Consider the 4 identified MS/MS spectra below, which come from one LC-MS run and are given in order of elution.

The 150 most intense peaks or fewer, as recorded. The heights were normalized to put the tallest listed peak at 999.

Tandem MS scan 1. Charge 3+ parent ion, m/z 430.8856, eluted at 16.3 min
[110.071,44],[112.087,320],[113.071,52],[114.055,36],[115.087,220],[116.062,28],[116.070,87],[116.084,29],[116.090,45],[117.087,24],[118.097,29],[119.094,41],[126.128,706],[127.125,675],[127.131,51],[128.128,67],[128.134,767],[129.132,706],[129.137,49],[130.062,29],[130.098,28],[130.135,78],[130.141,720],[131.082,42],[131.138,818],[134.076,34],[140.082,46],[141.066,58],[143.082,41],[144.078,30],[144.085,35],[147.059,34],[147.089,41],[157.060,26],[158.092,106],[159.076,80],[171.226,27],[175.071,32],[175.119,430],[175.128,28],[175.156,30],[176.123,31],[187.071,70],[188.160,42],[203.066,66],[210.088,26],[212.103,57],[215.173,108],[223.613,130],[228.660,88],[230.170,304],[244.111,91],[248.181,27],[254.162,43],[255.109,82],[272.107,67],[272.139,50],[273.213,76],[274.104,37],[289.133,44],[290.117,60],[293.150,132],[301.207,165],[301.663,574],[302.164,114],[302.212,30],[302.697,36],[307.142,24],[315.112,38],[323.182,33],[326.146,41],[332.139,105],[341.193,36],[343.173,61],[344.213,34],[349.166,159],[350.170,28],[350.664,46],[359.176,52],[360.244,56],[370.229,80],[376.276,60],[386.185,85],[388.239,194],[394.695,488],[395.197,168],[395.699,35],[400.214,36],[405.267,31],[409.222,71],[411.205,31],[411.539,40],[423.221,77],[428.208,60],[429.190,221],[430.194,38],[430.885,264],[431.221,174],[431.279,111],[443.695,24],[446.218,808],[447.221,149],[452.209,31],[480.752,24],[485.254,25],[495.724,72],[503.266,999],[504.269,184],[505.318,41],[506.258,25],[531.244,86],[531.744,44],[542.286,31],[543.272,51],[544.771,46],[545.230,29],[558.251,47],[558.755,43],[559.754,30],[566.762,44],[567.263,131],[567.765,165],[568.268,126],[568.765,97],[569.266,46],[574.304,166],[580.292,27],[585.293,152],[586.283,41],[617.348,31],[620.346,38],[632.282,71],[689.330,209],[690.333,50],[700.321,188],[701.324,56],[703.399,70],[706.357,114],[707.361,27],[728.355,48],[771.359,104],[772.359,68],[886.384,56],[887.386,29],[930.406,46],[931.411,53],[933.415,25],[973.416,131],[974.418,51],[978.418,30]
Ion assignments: 175.119 -> y1; 349.166 -> y2; 446.218 -> y3; 223.613 -> y3++; 301.663 -> y4++; 359.176 -> y5++; 394.695 -> y6++; 452.209 -> y7++; 495.724 -> y8++; 301.207 -> b1; 388.239 -> b2; 503.266 -> b3; 574.304 -> b4; 689.330 -> b5; 423.221 -> b6++; 158.092 -> y1-NH3; 332.139 -> y2-NH3; 428.208 -> y3-H2O; 429.190 -> y3-NH3; 585.293 -> y4-NH3; 293.150 -> y4-NH3++; 700.321 -> y5-NH3; 350.664 -> y5-NH3++; 771.359 -> y6-NH3; 386.185 -> y6-NH3++; 886.384 -> y7-NH3; 443.695 -> y7-NH3++; 973.416 -> y8-NH3; 370.229 -> b2-H2O; 485.254 -> b3-H2O; 273.213 -> a1; 360.244 -> a2; 430.885 -> prec+++; 159.076 -> DA-CO internal; 175.071 -> SD-CO internal; 187.071 -> DA internal; 203.066 -> SD internal; 244.111 -> PC[+71.0371]-CO internal; 254.162 -> RP internal; 272.107 -> PC[+71.0371] internal; 274.104 -> SDA internal; 343.173 -> ADR internal; 112.087 -> imm R-NH3; 230.170 -> tag ion; 126.128 -> reporter ion; 127.125 -> reporter ion; 127.131 -> reporter ion; 128.128 -> reporter ion; 128.134 -> reporter ion; 129.132 -> reporter ion; 129.137 -> reporter ion; 130.135 -> reporter ion; 130.141 -> reporter ion; 131.138 -> reporter ion; 176.123 -> y1 isotope; 302.164 -> y4++ isotope; 302.212 -> b1 isotope; 350.170 -> y2 isotope; 395.197 -> y6++ isotope; 395.699 -> y6++ 2nd isotope; 430.194 -> y3-NH3 isotope; 431.221 -> prec+++ isotope; 447.221 -> y3 isotope; 504.269 -> b3 isotope; 690.333 -> b5 isotope; 701.324 -> y5-NH3 isotope; 772.359 -> y6-NH3 isotope; 887.386 -> y7-NH3 isotope; 974.418 -> y8-NH3 isotope
Suggested sequence: [+229.1629]-ASDADRPC[+71.0371]R (0.90)

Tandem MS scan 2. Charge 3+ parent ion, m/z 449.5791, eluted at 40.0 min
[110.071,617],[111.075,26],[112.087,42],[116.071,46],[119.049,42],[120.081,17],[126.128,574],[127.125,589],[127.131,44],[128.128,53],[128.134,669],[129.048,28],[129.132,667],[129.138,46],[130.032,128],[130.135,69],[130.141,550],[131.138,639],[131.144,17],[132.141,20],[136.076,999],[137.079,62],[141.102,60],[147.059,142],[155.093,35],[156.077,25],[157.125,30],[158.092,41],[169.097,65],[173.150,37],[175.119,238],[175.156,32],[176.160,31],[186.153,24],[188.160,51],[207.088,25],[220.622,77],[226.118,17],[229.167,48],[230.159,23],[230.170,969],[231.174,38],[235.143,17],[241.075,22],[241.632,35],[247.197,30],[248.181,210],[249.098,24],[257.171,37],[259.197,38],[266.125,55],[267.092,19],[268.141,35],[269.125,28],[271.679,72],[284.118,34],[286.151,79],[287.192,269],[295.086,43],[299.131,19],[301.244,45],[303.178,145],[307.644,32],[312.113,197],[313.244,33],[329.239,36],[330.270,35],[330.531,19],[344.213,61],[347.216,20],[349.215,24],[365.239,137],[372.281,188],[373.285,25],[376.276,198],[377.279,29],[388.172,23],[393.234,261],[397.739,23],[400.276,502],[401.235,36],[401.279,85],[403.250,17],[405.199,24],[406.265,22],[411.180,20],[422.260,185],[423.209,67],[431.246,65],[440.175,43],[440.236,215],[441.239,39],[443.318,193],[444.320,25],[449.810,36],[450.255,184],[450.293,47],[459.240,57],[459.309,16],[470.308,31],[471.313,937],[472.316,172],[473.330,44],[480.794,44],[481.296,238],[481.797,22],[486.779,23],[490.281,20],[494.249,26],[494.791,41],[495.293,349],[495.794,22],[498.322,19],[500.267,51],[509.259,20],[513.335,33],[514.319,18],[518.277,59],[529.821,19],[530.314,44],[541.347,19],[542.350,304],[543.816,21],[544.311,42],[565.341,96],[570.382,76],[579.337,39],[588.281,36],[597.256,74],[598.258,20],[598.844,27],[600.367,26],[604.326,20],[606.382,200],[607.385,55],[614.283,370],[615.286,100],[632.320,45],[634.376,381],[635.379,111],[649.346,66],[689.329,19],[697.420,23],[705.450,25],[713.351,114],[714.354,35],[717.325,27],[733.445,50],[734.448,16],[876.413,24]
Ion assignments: 175.119 -> y1; 303.178 -> y2; 440.236 -> y3; 220.622 -> y3++; 614.283 -> y4; 307.644 -> y4++; 713.351 -> y5; 876.413 -> y6; 287.192 -> b1; 400.276 -> b2; 471.313 -> b3; 634.376 -> b4; 733.445 -> b5; 158.092 -> y1-NH3; 286.151 -> y2-NH3; 423.209 -> y3-NH3; 597.256 -> y4-NH3; 299.131 -> y4-NH3++; 259.197 -> a1; 372.281 -> a2; 443.318 -> a3; 606.382 -> a4; 705.450 -> a5; 266.125 -> HQ internal; 284.118 -> C[+71.0371]H-CO internal; 312.113 -> C[+71.0371]H internal; 411.180 -> VC[+71.0371]H internal; 110.071 -> imm H; 112.087 -> imm R-NH3; 136.076 -> imm Y; 230.170 -> tag ion; 126.128 -> reporter ion; 127.125 -> reporter ion; 127.131 -> reporter ion; 128.128 -> reporter ion; 128.134 -> reporter ion; 129.132 -> reporter ion; 129.138 -> reporter ion; 130.135 -> reporter ion; 130.141 -> reporter ion; 131.138 -> reporter ion; 131.144 -> reporter ion; 111.075 -> imm H isotope; 132.141 -> reporter ion isotope; 137.079 -> imm Y isotope; 231.174 -> tag ion isotope; 373.285 -> a2 isotope; 401.279 -> b2 isotope; 441.239 -> y3 isotope; 444.320 -> a3 isotope; 472.316 -> b3 isotope; 598.258 -> y4-NH3 isotope; 607.385 -> a4 isotope; 615.286 -> y4 isotope; 635.379 -> b4 isotope; 714.354 -> y5 isotope; 734.448 -> b5 isotope
Suggested sequence: [+229.1629]-GLAYVC[+71.0371]HQR (0.90)

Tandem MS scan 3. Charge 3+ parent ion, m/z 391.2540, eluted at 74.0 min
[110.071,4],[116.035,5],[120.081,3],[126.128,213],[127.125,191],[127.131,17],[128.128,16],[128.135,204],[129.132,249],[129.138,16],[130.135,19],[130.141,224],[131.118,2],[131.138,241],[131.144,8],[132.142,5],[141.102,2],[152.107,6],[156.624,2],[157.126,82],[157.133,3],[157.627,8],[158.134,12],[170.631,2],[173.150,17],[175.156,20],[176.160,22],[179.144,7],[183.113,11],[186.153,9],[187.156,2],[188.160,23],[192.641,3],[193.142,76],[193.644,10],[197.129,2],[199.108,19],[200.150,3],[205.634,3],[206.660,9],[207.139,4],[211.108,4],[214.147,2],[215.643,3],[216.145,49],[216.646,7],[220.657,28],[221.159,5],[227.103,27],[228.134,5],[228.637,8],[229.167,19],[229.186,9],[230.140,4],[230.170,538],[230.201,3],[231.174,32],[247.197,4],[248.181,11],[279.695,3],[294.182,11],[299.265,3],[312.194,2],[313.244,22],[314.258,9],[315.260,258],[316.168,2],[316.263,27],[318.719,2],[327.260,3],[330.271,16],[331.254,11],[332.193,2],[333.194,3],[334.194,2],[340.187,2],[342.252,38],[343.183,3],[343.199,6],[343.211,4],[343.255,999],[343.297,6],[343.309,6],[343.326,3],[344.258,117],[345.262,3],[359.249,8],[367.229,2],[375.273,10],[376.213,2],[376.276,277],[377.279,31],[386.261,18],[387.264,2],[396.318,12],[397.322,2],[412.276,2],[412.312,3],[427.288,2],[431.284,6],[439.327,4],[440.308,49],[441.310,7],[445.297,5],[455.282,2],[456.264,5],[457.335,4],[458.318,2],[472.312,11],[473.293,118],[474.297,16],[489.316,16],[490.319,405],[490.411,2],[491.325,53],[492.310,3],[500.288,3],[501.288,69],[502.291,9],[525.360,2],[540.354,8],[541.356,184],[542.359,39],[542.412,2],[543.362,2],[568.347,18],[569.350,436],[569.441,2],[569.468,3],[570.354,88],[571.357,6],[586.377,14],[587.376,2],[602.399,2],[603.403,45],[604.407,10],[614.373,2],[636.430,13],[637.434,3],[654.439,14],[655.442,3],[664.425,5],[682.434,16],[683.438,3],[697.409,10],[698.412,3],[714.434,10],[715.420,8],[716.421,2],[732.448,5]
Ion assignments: 376.276 -> y1; 490.319 -> y3; 603.403 -> y4; 732.448 -> y5; 343.255 -> b1; 440.308 -> b2; 569.350 -> b3; 682.434 -> b4; 359.249 -> y1-NH3; 472.312 -> y3-H2O; 473.293 -> y3-NH3; 586.377 -> y4-NH3; 714.434 -> y5-H2O; 715.420 -> y5-NH3; 664.425 -> b4-H2O; 315.260 -> a1; 412.312 -> a2; 541.356 -> a3; 654.439 -> a4; 199.108 -> PE-CO internal; 227.103 -> PE internal; 228.134 -> LGG internal; 340.187 -> PEL internal; 230.170 -> tag ion; 126.128 -> reporter ion; 127.125 -> reporter ion; 127.131 -> reporter ion; 128.128 -> reporter ion; 128.135 -> reporter ion; 129.132 -> reporter ion; 129.138 -> reporter ion; 130.135 -> reporter ion; 130.141 -> reporter ion; 131.138 -> reporter ion; 131.144 -> reporter ion; 132.142 -> reporter ion isotope; 231.174 -> tag ion isotope; 316.263 -> a1 isotope; 377.279 -> y1 isotope; 441.310 -> b2 isotope; 474.297 -> y3-NH3 isotope; 491.325 -> y3 isotope; 542.359 -> a3 isotope; 543.362 -> a3 2nd isotope; 570.354 -> b3 isotope; 571.357 -> b3 2nd isotope; 587.376 -> y4-NH3 isotope; 604.407 -> y4 isotope; 655.442 -> a4 isotope; 683.438 -> b4 isotope; 716.421 -> y5-NH3 isotope
Suggested sequence: (tmt)-IPELGGK(tmt) (0.95)

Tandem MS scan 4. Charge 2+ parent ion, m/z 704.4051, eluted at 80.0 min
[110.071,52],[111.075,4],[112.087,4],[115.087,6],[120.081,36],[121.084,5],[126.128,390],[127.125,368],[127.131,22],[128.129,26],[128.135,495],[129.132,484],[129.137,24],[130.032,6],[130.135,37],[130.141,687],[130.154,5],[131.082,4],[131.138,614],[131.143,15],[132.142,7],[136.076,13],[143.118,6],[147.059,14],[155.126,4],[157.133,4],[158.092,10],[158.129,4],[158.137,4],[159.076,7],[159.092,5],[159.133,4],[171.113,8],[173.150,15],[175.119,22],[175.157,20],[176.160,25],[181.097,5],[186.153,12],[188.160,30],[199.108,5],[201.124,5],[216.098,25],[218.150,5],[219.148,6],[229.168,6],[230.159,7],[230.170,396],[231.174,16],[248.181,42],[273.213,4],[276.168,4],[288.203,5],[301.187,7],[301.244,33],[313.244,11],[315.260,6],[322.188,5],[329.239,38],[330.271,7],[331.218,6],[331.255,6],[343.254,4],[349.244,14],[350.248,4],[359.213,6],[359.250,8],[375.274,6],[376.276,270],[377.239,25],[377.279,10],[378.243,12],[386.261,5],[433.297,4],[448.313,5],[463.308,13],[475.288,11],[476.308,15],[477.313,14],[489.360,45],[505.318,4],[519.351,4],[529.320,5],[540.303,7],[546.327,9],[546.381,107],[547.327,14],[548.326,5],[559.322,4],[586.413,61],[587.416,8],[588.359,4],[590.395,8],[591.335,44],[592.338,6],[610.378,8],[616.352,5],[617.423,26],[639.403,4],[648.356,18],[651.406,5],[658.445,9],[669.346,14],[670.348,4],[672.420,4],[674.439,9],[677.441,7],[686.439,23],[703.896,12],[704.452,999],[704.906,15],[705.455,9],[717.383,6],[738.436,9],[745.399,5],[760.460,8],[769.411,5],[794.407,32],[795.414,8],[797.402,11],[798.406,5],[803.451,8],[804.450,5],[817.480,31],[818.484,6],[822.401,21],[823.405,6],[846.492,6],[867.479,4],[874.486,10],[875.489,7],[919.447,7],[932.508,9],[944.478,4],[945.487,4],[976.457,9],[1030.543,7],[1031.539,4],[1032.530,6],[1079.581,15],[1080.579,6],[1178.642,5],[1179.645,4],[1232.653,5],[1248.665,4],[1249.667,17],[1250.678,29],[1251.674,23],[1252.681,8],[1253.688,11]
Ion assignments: 376.276 -> y1; 489.360 -> y2; 586.413 -> y3; 760.460 -> y4; 817.480 -> y5; 932.508 -> y6; 1079.581 -> y7; 329.239 -> b1; 476.308 -> b2; 591.335 -> b3; 648.356 -> b4; 822.401 -> b5; 919.447 -> b6; 1032.530 -> b7; 359.250 -> y1-NH3; 301.244 -> a1; 448.313 -> a2; 794.407 -> a5; 120.081 -> imm F; 230.170 -> tag ion; 126.128 -> reporter ion; 127.125 -> reporter ion; 127.131 -> reporter ion; 128.129 -> reporter ion; 128.135 -> reporter ion; 129.132 -> reporter ion; 129.137 -> reporter ion; 130.135 -> reporter ion; 130.141 -> reporter ion; 131.138 -> reporter ion; 131.143 -> reporter ion; 121.084 -> imm F isotope; 132.142 -> reporter ion isotope; 231.174 -> tag ion isotope; 377.279 -> y1 isotope; 587.416 -> y3 isotope; 592.338 -> b3 isotope; 795.414 -> a5 isotope; 818.484 -> y5 isotope; 823.405 -> b5 isotope; 1080.579 -> y7 isotope
Suggested sequence: [+229.1629]-VFDGC[+71.0371]PLK[+229.1629] (0.90)

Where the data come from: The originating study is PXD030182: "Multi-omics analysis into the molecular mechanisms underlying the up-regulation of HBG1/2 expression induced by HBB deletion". The analysed material came from Homo sapiens. Recorded for this sample: strain: HUDEP2; material: cells; mixed conditions: wild type and HBB knockout. Proteolytic enzyme: trypsin. Recorded with HCD fragmentation (instrument: LTQ Orbitrap).